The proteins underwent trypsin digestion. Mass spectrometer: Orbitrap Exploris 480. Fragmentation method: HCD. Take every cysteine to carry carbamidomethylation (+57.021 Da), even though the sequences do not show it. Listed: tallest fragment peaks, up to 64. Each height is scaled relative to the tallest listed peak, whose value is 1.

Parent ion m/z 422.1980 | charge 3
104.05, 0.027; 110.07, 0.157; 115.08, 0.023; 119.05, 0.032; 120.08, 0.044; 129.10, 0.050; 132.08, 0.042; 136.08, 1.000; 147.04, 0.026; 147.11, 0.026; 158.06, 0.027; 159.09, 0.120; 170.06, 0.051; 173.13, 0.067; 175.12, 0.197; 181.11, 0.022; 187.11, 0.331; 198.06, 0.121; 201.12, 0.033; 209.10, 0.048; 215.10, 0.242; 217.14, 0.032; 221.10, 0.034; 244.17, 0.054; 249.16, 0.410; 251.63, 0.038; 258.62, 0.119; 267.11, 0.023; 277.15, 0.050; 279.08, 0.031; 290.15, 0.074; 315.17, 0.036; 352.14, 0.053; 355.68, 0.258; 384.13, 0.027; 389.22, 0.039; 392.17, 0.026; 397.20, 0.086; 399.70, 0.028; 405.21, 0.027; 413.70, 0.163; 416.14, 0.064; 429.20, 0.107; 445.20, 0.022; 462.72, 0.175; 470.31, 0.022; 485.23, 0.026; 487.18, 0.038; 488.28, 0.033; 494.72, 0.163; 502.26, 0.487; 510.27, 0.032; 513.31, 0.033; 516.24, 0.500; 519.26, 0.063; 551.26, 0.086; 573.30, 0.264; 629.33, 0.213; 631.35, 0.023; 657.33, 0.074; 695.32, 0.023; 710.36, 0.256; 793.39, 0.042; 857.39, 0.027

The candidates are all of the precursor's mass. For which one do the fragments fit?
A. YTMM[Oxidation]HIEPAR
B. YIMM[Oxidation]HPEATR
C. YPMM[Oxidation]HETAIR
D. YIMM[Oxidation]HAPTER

YIMM[Oxidation]HAPTER, candidate D. Matched b and y ions per candidate: 2 for A, 9 for B, 3 for C and 12 for D.

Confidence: 0.98
Identified fragments:
* 104.05 = M immonium
* 110.07 = H immonium
* 136.08 = Y immonium
* 175.12 = y1
* 181.11 = internal-HA-CO
* 209.10 = internal-HA
* 249.16 = a2
* 251.63 = y4++
* 277.15 = b2
* 279.08 = internal-MM[Oxidation]
* 355.68 = y6++
* 392.17 = internal-IMM[Oxidation]
* 397.20 = y7-CH4SO++
* 405.21 = y3
* 416.14 = internal-MM[Oxidation]H
* 429.20 = y7++
* 462.72 = y8-CH4SO++
* 485.23 = y4-NH3
* 487.18 = internal-MM[Oxidation]HA
* 494.72 = y8++
* 502.26 = y4
* 519.26 = y9-CH4SO++
* 551.26 = y9++
* 573.30 = y5
* 710.36 = y6
* 793.39 = y7-CH4SO
* 857.39 = y7